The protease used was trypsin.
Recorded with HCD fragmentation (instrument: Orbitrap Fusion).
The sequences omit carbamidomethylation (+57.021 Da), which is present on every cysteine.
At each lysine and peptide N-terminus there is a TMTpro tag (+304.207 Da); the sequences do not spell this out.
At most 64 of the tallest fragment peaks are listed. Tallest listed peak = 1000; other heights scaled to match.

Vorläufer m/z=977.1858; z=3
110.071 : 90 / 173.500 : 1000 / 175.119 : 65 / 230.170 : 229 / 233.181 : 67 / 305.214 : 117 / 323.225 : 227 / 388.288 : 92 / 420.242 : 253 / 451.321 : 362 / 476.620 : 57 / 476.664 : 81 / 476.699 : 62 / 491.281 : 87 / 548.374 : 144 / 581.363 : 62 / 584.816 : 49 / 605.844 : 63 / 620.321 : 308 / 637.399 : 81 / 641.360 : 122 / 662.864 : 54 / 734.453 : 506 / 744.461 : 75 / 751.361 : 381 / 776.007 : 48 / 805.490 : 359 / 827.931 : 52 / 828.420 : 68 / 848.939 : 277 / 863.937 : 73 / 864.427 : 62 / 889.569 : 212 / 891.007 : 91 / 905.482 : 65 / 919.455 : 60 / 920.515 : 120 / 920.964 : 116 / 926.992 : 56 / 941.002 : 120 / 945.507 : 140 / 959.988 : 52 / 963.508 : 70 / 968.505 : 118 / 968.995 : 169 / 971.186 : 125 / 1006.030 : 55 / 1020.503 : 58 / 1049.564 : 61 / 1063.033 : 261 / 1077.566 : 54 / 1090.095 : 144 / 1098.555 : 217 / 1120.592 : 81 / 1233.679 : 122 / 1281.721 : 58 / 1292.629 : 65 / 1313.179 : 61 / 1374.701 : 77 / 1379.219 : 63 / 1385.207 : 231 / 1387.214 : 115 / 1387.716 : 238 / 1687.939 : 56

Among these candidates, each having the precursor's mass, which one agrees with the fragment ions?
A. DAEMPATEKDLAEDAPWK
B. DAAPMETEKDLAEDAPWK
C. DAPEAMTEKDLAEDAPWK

Final answer: A, DAEMPATEKDLAEDAPWK.

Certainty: 0.99
Marked peaks: 451.321 = y1, 637.399 = y2, 734.453 = y3, 805.490 = y4, 920.515 = y5, 1049.564 = y6, 1120.592 = y7, 1233.679 = y8, 891.007 = y10 2+, 1090.095 = y14 2+, 420.242 = b1, 491.281 = b2, 620.321 = b3, 751.361 = b4, 919.455 = b6, 1020.503 = b7, 848.939 = b10 2+, 905.482 = b11 2+, 941.002 = b12 2+, 1063.033 = b14 2+, 1098.555 = b15 2+, 971.186 = p-H2O 3+, 305.214 = intact tag